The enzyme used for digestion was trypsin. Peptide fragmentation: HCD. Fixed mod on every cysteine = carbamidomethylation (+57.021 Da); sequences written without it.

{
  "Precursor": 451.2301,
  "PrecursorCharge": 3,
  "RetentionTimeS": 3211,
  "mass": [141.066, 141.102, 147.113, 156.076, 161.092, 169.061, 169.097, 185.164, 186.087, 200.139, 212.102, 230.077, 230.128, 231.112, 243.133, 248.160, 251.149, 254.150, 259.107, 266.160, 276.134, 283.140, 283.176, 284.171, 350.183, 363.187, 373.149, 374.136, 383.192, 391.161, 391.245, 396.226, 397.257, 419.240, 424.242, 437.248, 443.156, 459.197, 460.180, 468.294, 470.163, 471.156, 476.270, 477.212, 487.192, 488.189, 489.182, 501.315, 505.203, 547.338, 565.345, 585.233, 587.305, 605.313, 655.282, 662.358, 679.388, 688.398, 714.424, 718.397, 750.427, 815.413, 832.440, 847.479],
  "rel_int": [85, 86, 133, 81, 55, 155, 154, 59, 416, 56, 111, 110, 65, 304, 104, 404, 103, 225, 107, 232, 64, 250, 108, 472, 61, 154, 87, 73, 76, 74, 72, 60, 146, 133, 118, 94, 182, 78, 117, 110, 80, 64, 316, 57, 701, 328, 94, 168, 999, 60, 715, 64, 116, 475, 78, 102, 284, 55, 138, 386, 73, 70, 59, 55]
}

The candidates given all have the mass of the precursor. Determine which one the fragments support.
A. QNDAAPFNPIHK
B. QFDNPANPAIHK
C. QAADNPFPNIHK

The answer is B. Matched fragment ions of the b and y series: 3 for A, 13 for B and 3 for C.

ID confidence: 99%
Explained peaks:
147.113	y1
284.171	y2
397.257	y3
468.294	y4
565.345	y5
283.176	y5²⁺
679.388	y6
750.427	y7
847.479	y8
424.242	y8²⁺
276.134	b2
391.161	b3
505.203	b4
266.160	y2-H2O
662.358	y6-NH3
259.107	b2-NH3
373.149	b3-H2O
374.136	b3-NH3
487.192	b4-H2O
585.233	b5-NH3
655.282	b6-H2O
477.212	a4
141.102	internal PA-CO
169.097	internal PA
186.087	internal AN
212.102	internal NP
230.077	internal DN
251.149	internal IH
283.140	internal NPA
396.226	internal NPAI
419.240	internal PAIH